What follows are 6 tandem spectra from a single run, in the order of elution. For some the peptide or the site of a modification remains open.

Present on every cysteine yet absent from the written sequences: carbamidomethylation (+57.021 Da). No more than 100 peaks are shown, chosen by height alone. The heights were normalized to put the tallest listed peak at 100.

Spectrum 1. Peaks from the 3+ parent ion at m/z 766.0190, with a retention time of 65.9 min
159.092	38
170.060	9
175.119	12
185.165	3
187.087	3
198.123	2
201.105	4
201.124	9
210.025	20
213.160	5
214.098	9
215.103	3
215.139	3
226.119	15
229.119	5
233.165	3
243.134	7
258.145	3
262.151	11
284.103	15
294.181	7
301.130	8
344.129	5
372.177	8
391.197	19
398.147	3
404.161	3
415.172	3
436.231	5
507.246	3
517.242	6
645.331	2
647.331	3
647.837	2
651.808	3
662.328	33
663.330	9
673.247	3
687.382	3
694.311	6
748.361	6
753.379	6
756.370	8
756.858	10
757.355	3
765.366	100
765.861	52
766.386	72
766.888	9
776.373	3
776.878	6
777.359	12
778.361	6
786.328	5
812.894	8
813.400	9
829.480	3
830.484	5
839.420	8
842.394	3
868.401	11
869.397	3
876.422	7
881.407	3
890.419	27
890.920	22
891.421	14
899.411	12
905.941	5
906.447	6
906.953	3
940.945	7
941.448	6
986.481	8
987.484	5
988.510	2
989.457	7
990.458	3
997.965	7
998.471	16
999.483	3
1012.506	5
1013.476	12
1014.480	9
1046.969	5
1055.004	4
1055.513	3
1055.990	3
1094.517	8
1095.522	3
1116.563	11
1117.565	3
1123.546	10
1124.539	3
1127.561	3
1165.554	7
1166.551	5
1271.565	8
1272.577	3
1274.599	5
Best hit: WNNTPMDEALHFGHHDVFK as its M+1 isotope [good, 90%]
Annotated peaks: 294.18: y2; 645.33: y5; 839.42: y7; 986.48: y8; 1123.55: y9; 776.37: y13++; 890.42: y15++; 940.95: y16++; 997.97: y17++; 301.13: b2; 415.17: b3; 881.41: y15-H2O++; 989.46: y17-NH3++; 284.10: b2-NH3; 398.15: b3-NH3; 344.13: internal-PMD; 159.09: Imm-W; 776.88: y13++ isotope; 890.92: y15++ isotope; 891.42: y15++ 2nd isotope; 941.45: y16++ isotope; 987.48: y8 isotope; 998.47: y17++ isotope; 1124.54: y9 isotope

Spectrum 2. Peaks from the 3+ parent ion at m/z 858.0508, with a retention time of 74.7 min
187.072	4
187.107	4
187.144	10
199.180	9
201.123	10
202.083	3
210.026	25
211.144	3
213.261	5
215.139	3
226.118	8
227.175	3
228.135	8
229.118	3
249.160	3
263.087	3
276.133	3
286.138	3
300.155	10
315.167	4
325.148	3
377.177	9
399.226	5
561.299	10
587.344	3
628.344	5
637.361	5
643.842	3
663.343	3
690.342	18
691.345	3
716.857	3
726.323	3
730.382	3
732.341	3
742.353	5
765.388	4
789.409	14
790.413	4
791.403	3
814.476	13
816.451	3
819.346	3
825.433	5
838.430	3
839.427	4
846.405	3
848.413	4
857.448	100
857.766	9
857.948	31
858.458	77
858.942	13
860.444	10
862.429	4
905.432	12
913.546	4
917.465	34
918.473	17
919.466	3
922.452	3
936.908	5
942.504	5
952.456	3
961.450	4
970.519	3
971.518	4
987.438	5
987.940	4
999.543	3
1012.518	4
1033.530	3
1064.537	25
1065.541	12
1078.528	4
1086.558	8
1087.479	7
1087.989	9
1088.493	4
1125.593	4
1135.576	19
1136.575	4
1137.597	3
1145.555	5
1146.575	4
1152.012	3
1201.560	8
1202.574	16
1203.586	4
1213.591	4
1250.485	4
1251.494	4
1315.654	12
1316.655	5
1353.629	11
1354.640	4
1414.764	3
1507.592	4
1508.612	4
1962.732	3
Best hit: EIRDQGSCGSCWAFGAVEAISDR as its M+1 isotope [good, 90%]
Annotated peaks: 377.18: y3; 561.30: y5; 690.34: y6; 789.41: y7; 860.44: y8; 917.47: y9; 1064.54: y10; 1135.58: y11; 936.91: y17++; 1250.49: b11; 1507.59: b13; 732.34: y13-H2O++; 215.14: a2; 228.14: internal-GAV; 276.13: internal-AFG; 300.16: internal-AVE; 691.35: y6 isotope; 790.41: y7 isotope; 918.47: y9 isotope; 1065.54: y10 isotope; 1136.58: y11 isotope; 1251.49: b11 isotope

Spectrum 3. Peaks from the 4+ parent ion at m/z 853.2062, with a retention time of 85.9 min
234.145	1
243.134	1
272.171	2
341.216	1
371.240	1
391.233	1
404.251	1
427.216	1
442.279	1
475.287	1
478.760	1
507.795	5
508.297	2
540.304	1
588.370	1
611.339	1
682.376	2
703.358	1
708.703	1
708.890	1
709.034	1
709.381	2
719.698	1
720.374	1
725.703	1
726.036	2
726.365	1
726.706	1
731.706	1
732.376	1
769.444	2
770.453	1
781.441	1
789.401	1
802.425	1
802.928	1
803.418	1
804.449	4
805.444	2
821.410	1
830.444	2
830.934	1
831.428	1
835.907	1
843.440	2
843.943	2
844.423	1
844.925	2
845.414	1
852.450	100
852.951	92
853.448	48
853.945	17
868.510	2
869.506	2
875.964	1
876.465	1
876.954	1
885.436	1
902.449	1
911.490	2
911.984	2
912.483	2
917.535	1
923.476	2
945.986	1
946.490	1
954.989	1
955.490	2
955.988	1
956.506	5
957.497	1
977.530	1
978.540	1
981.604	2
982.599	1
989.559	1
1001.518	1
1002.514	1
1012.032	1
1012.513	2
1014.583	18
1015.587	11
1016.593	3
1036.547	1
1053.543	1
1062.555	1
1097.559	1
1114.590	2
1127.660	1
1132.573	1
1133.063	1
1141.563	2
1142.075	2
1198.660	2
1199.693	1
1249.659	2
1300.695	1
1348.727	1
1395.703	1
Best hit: VLKEVEAVIPDHCIFASNTSALPISEIAAVSK as its M+1 isotope [fair, 65%]; else VLKEVEAVIPDHCIFASN(+0.98)TSALPISEIAAVSK [speculative, 25%]
Annotated peaks (first sequence): 234.15: y2; 404.25: y4; 475.29: y5; 588.37: y6; 804.45: y8; 917.54: y9; 1014.58: y10; 507.80: y10++; 1127.66: y11; 769.44: b7; 868.51: b8; 981.60: b9; 802.43: b14++; 875.96: b15++; 911.49: b16++; 954.99: b17++; 1012.03: b18++; 1062.56: b19++; 708.70: b19+++; 1141.56: b21++; 945.99: b17-H2O++; 946.49: b17-NH3++; 1053.54: b19-H2O++; 1097.56: b20-NH3++; 1132.57: b21-H2O++; 243.13: internal-EI; 427.22: internal-PISE; 540.30: internal-PISEI; 611.34: internal-PISEIA; 508.30: y10++ isotope; 709.03: b19+++ isotope; 770.45: b7 isotope; 802.93: b14++ isotope; 876.47: b15++ isotope; 911.98: b16++ isotope; 912.48: b16++ 2nd isotope; 955.49: b17++ isotope; 955.99: b17++ 2nd isotope; 982.60: b9 isotope; 1015.59: y10 isotope; 1016.59: y10 2nd isotope

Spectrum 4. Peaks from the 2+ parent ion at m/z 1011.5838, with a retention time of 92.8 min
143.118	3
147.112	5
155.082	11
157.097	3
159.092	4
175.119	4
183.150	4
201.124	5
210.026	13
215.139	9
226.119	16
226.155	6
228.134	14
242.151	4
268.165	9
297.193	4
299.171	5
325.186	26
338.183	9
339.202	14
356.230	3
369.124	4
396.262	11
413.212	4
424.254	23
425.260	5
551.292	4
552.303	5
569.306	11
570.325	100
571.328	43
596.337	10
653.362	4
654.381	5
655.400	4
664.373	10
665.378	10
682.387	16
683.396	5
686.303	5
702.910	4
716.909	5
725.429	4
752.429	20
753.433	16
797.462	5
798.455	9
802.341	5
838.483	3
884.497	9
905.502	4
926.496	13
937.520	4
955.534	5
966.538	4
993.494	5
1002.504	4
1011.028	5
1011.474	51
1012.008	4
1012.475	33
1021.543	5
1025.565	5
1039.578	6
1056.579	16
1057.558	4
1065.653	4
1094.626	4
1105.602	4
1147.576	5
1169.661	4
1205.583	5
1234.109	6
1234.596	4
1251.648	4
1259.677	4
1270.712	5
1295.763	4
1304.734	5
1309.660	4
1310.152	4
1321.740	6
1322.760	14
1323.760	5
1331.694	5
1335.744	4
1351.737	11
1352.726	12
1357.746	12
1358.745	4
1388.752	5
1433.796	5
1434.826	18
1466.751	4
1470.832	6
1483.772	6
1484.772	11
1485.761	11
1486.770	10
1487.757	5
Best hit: VLPQ(+0.98)LISTITASVQNPALR [firm, 98%]
Annotated peaks: 175.12: y1; 797.46: y7; 884.50: y8; 955.53: y9; 1056.58: y10; 1169.66: y11; 1270.71: y12; 1357.75: y13; 1470.83: y14; 905.50: y17++; 937.52: y9-H2O; 1434.83: b14-H2O; 1358.75: y13 isotope

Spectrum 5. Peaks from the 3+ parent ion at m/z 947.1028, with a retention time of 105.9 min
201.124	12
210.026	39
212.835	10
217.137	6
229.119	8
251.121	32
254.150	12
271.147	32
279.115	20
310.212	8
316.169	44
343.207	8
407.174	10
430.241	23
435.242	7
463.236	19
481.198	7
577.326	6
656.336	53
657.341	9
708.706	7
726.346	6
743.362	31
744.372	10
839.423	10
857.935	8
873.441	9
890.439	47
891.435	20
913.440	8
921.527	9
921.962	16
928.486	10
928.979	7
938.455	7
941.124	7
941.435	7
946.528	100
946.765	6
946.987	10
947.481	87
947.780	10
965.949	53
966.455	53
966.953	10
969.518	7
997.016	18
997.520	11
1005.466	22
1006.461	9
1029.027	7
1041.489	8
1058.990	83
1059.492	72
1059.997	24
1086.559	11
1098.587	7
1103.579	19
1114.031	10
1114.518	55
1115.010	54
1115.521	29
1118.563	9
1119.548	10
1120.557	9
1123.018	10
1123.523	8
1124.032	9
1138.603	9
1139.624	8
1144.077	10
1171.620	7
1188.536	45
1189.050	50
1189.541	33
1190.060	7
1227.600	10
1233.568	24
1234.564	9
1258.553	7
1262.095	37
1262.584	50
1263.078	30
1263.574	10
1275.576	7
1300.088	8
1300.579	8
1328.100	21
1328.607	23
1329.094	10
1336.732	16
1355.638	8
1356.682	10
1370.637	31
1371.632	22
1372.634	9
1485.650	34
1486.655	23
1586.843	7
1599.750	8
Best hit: ALMFMQWGQFIDHDLDFSPESPAR as its M+1 isotope [good, 90%]
Annotated peaks: 343.21: y3; 430.24: y4; 656.34: y6; 743.36: y7; 890.44: y8; 1005.47: y9; 1118.56: y10; 1233.57: y11; 1370.64: y12; 1485.65: y13; 965.95: y17++; 1058.99: y18++; 1123.02: y19++; 1188.54: y20++; 316.17: b3; 463.24: b4; 726.35: y7-NH3; 1114.52: y19-NH3++; 435.24: a4; 946.77: p+++; 201.12: internal-ID-CO; 229.12: internal-ID; 251.12: internal-MF-CO; 279.12: internal-MF; 407.17: internal-FMQ; 657.34: y6 isotope; 744.37: y7 isotope; 891.44: y8 isotope; 966.46: y17++ isotope; 966.95: y17++ 2nd isotope; 1006.46: y9 isotope; 1059.49: y18++ isotope; 1060.00: y18++ 2nd isotope; 1115.01: y19-NH3++ isotope; 1115.52: y19-NH3++ 2nd isotope; 1123.52: y19++ isotope; 1124.03: y19++ 2nd isotope; 1234.56: y11 isotope; 1371.63: y12 isotope; 1372.63: y12 2nd isotope; 1486.66: y13 isotope

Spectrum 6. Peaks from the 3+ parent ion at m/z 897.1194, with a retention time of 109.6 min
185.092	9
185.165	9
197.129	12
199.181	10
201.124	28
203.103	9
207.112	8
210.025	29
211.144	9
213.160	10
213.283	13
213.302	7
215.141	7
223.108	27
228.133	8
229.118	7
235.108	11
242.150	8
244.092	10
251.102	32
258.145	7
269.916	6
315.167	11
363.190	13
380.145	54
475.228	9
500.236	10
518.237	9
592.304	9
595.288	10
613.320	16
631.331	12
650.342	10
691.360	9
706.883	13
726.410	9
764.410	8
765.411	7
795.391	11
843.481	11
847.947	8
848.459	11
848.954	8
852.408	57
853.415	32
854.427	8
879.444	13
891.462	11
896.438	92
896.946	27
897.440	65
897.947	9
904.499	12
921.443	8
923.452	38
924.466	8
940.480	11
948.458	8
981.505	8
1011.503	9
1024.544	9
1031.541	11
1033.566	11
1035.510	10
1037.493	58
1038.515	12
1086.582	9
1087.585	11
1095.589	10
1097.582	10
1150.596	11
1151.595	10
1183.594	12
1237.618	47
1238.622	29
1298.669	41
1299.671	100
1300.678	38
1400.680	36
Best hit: TTSDLLLVMSNLYSLNAGSLTMSEK as its M+1 isotope [good, 85%]; else TTSDLLLVMSN(+0.98)LYSLNAGSLTMSEK [speculative, 5%]
Annotated peaks (first sequence): 363.19: y3; 595.29: y5; 795.39: y7; 852.41: y8; 923.45: y9; 1037.49: y10; 1150.60: y11; 1237.62: y12; 1400.68: y13; 203.10: b2; 518.24: b5; 631.33: b6; 843.48: b8; 258.15: y2-H2O; 185.09: b2-H2O; 500.24: b5-H2O; 613.32: b6-H2O; 726.41: b7-H2O; 315.17: internal-SNL; 853.42: y8 isotope; 1151.60: y11 isotope; 1238.62: y12 isotope

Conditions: Sample organism: Homo sapiens. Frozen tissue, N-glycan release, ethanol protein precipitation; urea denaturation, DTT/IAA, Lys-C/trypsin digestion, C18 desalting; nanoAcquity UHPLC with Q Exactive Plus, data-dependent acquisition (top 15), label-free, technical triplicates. Enzyme: trypsin. For these spectra the fragmentation method was HCD.